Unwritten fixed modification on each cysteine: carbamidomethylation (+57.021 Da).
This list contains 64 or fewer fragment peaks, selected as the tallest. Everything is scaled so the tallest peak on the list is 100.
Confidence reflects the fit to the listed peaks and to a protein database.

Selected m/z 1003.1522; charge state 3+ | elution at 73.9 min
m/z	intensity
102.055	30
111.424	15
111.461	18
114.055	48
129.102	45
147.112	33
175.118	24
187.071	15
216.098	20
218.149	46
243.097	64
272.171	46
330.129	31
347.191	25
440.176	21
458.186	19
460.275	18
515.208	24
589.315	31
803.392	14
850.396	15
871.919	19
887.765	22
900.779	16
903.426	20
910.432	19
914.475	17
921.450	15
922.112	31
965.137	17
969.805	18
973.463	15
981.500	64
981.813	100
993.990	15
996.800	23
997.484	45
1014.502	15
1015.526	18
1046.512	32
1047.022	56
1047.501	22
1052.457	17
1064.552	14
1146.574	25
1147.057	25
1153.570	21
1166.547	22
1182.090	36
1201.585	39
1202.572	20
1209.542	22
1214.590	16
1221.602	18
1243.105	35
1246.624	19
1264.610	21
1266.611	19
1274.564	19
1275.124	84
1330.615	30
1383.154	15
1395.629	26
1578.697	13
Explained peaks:
ion	m/z
y(1)	147.112
y(2)	218.149
y(3)	347.191
y(4)	460.275
y(5)	589.315
y(8)	914.475
y(9)	1015.526
y(11)	1201.585
y(14)²⁺	803.392
y(15)²⁺	871.919
y(16)²⁺	921.450
y(18)²⁺	1046.512
y(20)²⁺	1146.574
y(21)²⁺	1182.090
y(22)²⁺	1246.624
y(23)²⁺	1275.124
y(25)³⁺	922.112
b(11)	1166.547
b(23)²⁺	1274.564
b(25)²⁺	1395.629
y(1)-H2O	129.102
y(23)-NH3²⁺	1266.611
a(2)	216.098
precursor-CH4SO³⁺	981.813
precursor-NH3³⁺	997.484
immonium E	102.055
y(18)²⁺ iso1	1047.022
Rank 1: [+43.0058]-AESQGEATVHIVHM[+15.9949]EKGETPLDEIEAK
Assignment confidence: 35%

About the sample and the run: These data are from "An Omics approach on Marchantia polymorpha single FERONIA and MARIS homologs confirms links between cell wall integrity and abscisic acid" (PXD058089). Sampled organism(s): Marchantia polymorpha. Peptides were produced with trypsin as the protease. Peptides were fragmented with HCD and the spectra were recorded on Q Exactive Plus.